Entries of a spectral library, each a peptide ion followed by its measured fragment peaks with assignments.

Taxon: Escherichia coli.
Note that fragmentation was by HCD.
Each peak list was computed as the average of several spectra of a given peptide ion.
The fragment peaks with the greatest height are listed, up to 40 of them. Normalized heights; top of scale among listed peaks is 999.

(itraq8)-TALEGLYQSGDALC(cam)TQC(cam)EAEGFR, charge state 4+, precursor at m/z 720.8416
1. 101.072=140 <immonium Q>
2. 102.056=130 <immonium E>
3. 110.072=84
4. 133.044=124 <immonium C(cam)>
5. 136.076=726 <immonium Y>
6. 143.100=64
7. 145.100=73
8. 147.109=94
9. 161.111=65
10. 162.095=64
11. 163.099=88
12. 166.102=188
13. 175.120=174 <y1>
14. 201.184=154
15. 219.194=185
16. 221.195=65
17. 223.201=70
18. 254.150=64
19. 259.094=298
20. 260.089=94 <internal-SGD>
21. 275.144=69
22. 288.204=78
23. 292.130=99 <internal-YQ>
24. 305.211=112 <intact tag>
25. 331.127=65 <internal-SGDA>
26. 379.210=152 <y3>
27. 451.317=206
28. 459.193=68
29. 477.297=192 <b2>
30. 508.256=61 <y4>
31. 579.289=108 <y5>
32. 590.380=137 <b3>
33. 708.328=93 <y6>
34. 722.475=999
35. 776.444=323 <b5>
36. 868.361=148 <y7>
37. 889.529=272 <b6>
38. 1052.599=62 <b7>
39. 1097.468=104 <y9>
40. 1257.486=82 <y10>
Assignment confidence: near certain